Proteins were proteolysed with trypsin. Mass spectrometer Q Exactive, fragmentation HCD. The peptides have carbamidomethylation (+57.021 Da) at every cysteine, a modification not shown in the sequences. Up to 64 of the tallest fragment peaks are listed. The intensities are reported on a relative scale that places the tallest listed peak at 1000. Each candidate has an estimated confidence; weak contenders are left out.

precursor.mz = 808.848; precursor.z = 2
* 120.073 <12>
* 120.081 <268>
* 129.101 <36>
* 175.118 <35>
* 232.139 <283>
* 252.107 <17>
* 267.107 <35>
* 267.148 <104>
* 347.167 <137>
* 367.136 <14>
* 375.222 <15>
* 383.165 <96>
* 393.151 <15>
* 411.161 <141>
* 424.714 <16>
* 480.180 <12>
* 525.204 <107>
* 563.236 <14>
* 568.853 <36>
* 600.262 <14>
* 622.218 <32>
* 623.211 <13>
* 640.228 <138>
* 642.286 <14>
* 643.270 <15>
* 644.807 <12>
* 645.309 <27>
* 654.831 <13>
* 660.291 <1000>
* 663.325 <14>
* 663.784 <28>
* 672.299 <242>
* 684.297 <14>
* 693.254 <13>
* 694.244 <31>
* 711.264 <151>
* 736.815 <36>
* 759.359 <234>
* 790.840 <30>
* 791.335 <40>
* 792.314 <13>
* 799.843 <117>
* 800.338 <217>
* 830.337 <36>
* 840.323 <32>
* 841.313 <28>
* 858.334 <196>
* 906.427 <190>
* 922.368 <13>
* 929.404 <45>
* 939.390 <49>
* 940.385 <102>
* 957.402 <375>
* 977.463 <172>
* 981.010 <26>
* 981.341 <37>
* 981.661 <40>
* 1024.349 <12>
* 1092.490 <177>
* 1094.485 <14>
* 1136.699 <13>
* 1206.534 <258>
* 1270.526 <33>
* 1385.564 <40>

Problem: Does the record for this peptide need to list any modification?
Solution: No modifications to list.

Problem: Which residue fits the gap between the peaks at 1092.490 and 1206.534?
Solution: With a residue mass of 114.043, asparagine (N) matches the gap of 114.044.

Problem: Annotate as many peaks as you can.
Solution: 175.118 is y1 +R, 232.139 is y2 +G, 347.167 is y3 +D, 563.236 is y5 +TD, 660.291 is y6 +P, 759.359 is y7 +V, 906.427 is y8 +F, 977.463 is y9 +A, 1092.490 is y10 +D, 1206.534 is y11 +N, 672.299 is y12++ +H, 736.815 is y13++ +E, 411.161 is b4, 525.204 is b5 +N, 640.228 is b6 +D, 711.264 is b7 +A, 858.334 is b8 +F, 957.402 is b9 +V, 1270.526 is b12 +PTD, 1385.564 is b13 +D, 642.286 is y6-H2O, 643.270 is y6-NH3, 663.784 is y12-NH3++, 393.151 is b4-H2O, 622.218 is b6-H2O, 693.254 is b7-H2O, 694.244 is b7-NH3, 840.323 is b8-H2O, 841.313 is b8-NH3, 939.390 is b9-H2O, 383.165 is a4, 830.337 is a8, 929.404 is a9, 799.843 is p-H2O++, 800.338 is p-NH3++, 252.107 is HN internal, 267.107 is EH internal, 367.136 is HND internal, 120.081 is imm(F)

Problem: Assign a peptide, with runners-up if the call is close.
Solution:
1. GSEHNDAFVPTDDGR [99%]